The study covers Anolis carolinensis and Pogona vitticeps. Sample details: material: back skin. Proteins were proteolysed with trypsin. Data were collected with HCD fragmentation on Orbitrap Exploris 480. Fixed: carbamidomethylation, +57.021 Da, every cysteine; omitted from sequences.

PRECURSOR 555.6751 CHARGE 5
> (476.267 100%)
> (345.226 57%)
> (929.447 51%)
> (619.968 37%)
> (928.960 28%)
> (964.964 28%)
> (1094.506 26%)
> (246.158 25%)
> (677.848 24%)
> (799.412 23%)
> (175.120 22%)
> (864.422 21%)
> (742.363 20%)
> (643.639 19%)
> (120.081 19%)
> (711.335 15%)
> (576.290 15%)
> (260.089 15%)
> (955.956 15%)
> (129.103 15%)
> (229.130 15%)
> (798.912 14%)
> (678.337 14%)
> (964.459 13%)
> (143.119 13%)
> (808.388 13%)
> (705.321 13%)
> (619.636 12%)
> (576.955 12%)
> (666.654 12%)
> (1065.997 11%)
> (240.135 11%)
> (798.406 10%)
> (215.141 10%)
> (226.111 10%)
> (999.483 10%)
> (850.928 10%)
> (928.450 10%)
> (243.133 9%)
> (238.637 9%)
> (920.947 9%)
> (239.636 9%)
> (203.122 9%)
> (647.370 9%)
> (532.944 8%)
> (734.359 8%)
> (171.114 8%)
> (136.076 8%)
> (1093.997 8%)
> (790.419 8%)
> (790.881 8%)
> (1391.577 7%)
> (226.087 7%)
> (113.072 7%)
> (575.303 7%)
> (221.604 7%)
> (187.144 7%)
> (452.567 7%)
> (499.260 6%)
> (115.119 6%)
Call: IENHEGVRRFDEIMEASDGIMVAR [probable, 90%]
Formula: C116H188N36O39S2
Calculated monoisotopic mass: 2773.3276 Da
Precursor mass error: +4.2 ppm
Intensity explained: 37%
Bond coverage: 8 of 23
Protein match: Pyruvate kinase (PKM, A0ABM5EXZ5)
Location: 309-332
Order taken from the database: I1-E2, N3-I13, A16-I20
Labelled peaks:
  120.081 Imm-F
  175.120 y1
  215.141 a2
  229.130 y2-NH3
  238.637 y4++
  243.133 b2
  246.158 y2
  260.089 SDG internal
  345.226 y3
  476.267 y4
  576.290 b14+++
  798.406 b13++
  798.912 b13++ isotope
  799.412 b13++ 2nd isotope
  928.450 b15++